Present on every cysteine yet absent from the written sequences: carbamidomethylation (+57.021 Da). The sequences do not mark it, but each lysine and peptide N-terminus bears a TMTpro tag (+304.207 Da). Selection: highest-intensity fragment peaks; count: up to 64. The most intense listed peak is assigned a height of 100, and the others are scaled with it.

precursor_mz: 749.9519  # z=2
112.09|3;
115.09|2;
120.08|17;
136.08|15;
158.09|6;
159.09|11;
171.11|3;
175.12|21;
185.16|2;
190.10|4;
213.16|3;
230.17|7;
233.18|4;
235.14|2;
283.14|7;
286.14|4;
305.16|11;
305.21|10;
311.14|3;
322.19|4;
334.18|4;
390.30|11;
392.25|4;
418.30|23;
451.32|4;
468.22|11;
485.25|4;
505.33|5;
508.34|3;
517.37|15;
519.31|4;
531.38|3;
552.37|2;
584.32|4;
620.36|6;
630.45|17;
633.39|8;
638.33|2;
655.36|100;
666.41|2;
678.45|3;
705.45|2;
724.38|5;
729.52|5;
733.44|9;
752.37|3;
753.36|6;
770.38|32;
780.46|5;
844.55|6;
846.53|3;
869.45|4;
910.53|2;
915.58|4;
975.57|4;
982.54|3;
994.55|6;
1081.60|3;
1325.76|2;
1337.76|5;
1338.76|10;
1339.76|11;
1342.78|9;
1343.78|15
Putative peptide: LVLVN[Deamidated]AVYFR
Probability: 99%
Modified residues: deamidation on N5; Taxon: Homo sapiens; Order not shown by the fragments: none
Peak assignments: imm. R-NH3 = 112.09 | imm. F = 120.08 | imm. Y = 136.08 | y1-NH3 = 158.09 | internal AV = 171.11 | y1 = 175.12 | internal VL-CO = 185.16 | internal VL = 213.16 | internal YF-CO = 283.14 | internal VN[Deamidated]A = 286.14 | y2-NH3 = 305.16 | cleaved tag = 305.21 | internal YF = 311.14 | y2 = 322.19 | internal AVY = 334.18 | a1 = 390.30 | b1 = 418.30 | y3-NH3 = 468.22 | y3 = 485.25 | b2 = 517.37 | y4 = 584.32 | b3 = 630.45 | y5-NH3 = 638.33 | y5 = 655.36 | b4 = 729.52 | y6-NH3 = 753.36 | y6 = 770.38 | b5 = 844.55 | y7 = 869.45 | b6 = 915.58 | y8 = 982.54 | y9 = 1081.60

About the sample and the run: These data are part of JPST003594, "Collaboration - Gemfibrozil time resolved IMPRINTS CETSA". The sample was prepared from Homo sapiens. Time-resolved IMPRINTS-CETSA (thermal shift proteomics) study of PC3 prostate cancer cells treated with 1 mM gemfibrozil, to find proteins whose thermal stability changes over time after treatment. DMSO control and four treatment times (30 min, 2 h, 6 h, 12 h) in three biological replicates were TMT16-multiplexed per heating temperature and fractionated before LC-MS. For digestion, trypsin was used. Fragmentation: HCD; instrument: Q Exactive.